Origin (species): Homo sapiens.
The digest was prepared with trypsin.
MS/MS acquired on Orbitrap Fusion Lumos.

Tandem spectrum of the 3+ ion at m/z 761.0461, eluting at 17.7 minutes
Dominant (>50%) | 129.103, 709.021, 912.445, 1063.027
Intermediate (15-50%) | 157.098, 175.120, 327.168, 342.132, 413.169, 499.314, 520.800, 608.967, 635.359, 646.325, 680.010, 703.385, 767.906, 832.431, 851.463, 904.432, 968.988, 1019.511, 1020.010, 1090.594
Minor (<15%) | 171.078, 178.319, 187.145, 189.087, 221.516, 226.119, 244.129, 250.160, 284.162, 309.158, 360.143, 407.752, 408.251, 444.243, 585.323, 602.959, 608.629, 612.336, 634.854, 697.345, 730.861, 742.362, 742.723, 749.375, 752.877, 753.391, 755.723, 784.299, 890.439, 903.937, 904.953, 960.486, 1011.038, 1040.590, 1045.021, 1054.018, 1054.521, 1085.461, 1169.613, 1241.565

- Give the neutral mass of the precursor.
  2280.116 Da = 3 × (m/z − 1.00728).

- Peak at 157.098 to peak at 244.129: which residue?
  A gap of 87.031 fits serine (S), residue mass 87.032.

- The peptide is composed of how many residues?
  20 residues long.

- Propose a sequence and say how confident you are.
  GVSTLC(cam)EEHVEPETTLPARR
Match confidence: 99%

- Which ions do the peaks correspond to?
  175.120 → y1
499.314 → y4
250.160 → y4++
407.752 → y7++
1040.590 → y9
520.800 → y9++
585.323 → y10++
634.854 → y11++
703.385 → y12++
767.906 → y13++
832.431 → y14++
912.445 → y15++
968.988 → y16++
1019.511 → y17++
680.010 → y17+++
1063.027 → y18++
709.021 → y18+++
157.098 → b2
244.129 → b3
1241.565 → b11
1054.018 → b19++
903.937 → y15-NH3++
1054.521 → y18-NH3++
226.119 → b3-H2O
327.168 → b4-H2O
1045.021 → b19-H2O++
129.103 → a2
171.078 → ST-H2O internal
189.087 → ST internal
408.251 → y7++ iso1
635.359 → y11++ iso1
904.432 → y15-NH3++ iso1
1020.010 → y17++ iso1